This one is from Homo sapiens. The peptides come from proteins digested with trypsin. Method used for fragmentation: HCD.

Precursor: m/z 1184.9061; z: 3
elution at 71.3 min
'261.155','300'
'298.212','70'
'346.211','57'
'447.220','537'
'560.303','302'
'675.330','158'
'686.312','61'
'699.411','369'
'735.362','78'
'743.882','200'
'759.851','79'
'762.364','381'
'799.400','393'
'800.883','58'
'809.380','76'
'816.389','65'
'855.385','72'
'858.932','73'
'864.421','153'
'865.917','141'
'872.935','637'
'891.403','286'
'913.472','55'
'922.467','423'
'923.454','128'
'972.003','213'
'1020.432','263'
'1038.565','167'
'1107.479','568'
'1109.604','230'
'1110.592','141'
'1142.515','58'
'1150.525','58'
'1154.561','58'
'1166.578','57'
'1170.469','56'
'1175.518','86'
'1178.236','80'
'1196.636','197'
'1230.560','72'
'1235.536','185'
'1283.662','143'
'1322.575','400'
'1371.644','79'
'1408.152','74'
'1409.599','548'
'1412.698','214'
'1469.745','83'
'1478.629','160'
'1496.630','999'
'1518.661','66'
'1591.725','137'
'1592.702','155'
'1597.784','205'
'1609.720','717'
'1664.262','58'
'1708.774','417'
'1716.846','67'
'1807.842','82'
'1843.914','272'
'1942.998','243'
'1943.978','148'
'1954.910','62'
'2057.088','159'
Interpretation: LIAASSRPNQASSEGQFVVLSSSQSEESDLGEGGK at M+1
Assignment confidence: 90%
Alternatives: none close
Modified residues: none
Calculated monoisotopic mass: 3550.7023 Da
Matched intensity: 83%
Cleavages seen: 24 of 34
Protein: DCC-interacting protein 13-alpha (APPL1, Q9UKG1)
Position in protein: 669-703
Annotation:
- 261.16: y3 +GGK
- 447.22: y5 +GE
- 560.30: y6 +L
- 675.33: y7 +D
- 762.36: y8 +S
- 891.40: y9 +E
- 1020.43: y10 +E
- 1107.48: y11 +S
- 1235.54: y12 +Q
- 1322.58: y13 +S
- 1409.60: y14 +S
- 1496.63: y15 +S
- 1609.72: y16 +L
- 1708.77: y17 +V
- 1807.84: y18 +V
- 1954.91: y19 +F
- 298.21: b3 +LIA
- 699.41: b7
- 1038.57: b10 +PNQ
- 1109.60: b11 +A
- 1196.64: b12 +S
- 1283.66: b13 +S
- 1412.70: b14 +E
- 1469.75: b15 +G
- 735.36: b15²⁺
- 1597.78: b16 +Q
- 799.40: b16²⁺
- 872.94: b17²⁺ +F
- 1843.91: b18 +V
- 922.47: b18²⁺
- 1943.00: b19 +V
- 972.00: b19²⁺
- 1478.63: y15-H2O
- 1591.73: y16-H2O
- 1592.70: y16-NH3
- 864.42: b17-NH3²⁺
- 913.47: b18-H2O²⁺
- 346.21: FVV internal